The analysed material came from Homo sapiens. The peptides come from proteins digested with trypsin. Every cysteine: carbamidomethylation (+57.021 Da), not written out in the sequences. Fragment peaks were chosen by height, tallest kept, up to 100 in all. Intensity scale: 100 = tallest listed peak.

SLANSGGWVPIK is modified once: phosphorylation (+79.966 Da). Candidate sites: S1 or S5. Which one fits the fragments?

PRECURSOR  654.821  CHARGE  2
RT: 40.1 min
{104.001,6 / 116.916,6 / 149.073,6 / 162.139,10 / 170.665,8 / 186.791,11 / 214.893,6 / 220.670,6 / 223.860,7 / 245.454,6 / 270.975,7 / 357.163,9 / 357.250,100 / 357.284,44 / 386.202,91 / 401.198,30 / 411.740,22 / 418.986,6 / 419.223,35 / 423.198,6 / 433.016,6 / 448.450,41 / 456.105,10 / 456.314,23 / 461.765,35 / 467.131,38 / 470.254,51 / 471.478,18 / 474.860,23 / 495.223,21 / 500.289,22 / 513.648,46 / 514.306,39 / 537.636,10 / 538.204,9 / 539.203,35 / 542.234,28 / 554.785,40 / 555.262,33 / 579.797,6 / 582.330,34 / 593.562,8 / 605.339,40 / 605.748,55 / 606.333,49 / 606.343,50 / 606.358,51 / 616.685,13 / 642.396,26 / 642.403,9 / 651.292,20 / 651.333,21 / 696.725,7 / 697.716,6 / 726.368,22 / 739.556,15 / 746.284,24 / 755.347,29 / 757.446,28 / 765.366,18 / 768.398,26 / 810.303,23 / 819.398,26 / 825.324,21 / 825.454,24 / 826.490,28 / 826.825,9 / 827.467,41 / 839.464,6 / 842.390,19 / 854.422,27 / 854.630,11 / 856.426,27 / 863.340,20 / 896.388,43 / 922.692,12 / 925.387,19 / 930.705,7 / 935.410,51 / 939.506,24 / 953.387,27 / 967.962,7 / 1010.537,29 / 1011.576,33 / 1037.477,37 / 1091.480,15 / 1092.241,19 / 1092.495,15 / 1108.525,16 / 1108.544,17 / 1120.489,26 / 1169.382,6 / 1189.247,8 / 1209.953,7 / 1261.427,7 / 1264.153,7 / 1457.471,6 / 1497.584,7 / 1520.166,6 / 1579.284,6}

Localized to S5: SLANS[Phospho]GGWVPIK. A fit to b4 at 386.202, y9 at 1037.477 and y10 at 1108.525 is obtained with S5 and not with S1.

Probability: 0.99
Annotation: y3 = 357.250; b4 = 386.202; y4 = 456.314; y9-H3PO4²⁺ = 470.254; y5 = 642.396; b8-H3PO4 = 755.347; y8-H3PO4 = 825.454; b9-H3PO4 = 854.422; y9-H3PO4 = 939.506; y10-H3PO4 = 1010.537; y9 = 1037.477; y10-NH3 = 1091.480; y10 = 1108.525